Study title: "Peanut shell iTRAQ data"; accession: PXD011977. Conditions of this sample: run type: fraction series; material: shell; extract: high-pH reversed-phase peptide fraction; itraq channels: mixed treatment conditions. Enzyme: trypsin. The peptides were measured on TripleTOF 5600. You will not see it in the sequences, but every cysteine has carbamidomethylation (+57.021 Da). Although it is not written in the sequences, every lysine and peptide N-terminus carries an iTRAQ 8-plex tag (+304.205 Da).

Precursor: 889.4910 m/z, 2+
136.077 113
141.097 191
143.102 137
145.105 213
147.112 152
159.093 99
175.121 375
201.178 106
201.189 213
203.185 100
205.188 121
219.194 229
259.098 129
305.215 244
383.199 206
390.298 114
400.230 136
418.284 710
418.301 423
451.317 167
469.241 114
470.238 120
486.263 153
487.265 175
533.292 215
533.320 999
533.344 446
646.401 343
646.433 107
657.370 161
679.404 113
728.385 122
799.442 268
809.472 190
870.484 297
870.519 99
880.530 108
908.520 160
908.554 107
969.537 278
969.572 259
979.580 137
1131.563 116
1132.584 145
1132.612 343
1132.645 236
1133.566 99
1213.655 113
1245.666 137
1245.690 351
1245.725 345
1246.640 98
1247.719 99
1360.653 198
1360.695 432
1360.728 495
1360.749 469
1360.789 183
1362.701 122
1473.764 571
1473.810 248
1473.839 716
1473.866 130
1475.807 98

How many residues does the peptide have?
Residues: 14.

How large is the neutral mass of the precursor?
Evaluating 2 × (m/z − 1.00728) gives 1776.967 Da.

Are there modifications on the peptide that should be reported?
None.

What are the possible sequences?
{"LDIYVAAAGISPQR": "almost certain"}

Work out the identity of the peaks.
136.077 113 imm Y
141.097 191 ?
143.102 137 ?
145.105 213 ?
147.112 152 ?
159.093 99 ?
175.121 375 y1
201.178 106 ?
201.189 213 ?
203.185 100 ?
205.188 121 ?
219.194 229 ?
259.098 129 ?
305.215 244 intact tag
383.199 206 y3-NH3
390.298 114 a1
400.230 136 y3
418.284 710 ?
418.301 423 b1
451.317 167 ?
469.241 114 y4-H2O
470.238 120 y4-NH3
486.263 153 ?
487.265 175 y4
533.292 215 ?
533.320 999 b2
533.344 446 ?
646.401 343 b3
646.433 107 ?
657.370 161 y6
679.404 113 ?
728.385 122 y7
799.442 268 y8
809.472 190 b4
870.484 297 y9
870.519 99 ?
880.530 108 prec-H2O++
908.520 160 ?
908.554 107 b5
969.537 278 y10
969.572 259 ?
979.580 137 b6
1131.563 116 ?
1132.584 145 ?
1132.612 343 y11
1132.645 236 ?
1133.566 99 ?
1213.655 113 ?
1245.666 137 ?
1245.690 351 y12
1245.725 345 ?
1246.640 98 ?
1247.719 99 ?
1360.653 198 ?
1360.695 432 ?
1360.728 495 y13
1360.749 469 ?
1360.789 183 b11-H2O
1362.701 122 ?
1473.764 571 ?
1473.810 248 ?
1473.839 716 ?
1473.866 130 ?
1475.807 98 b12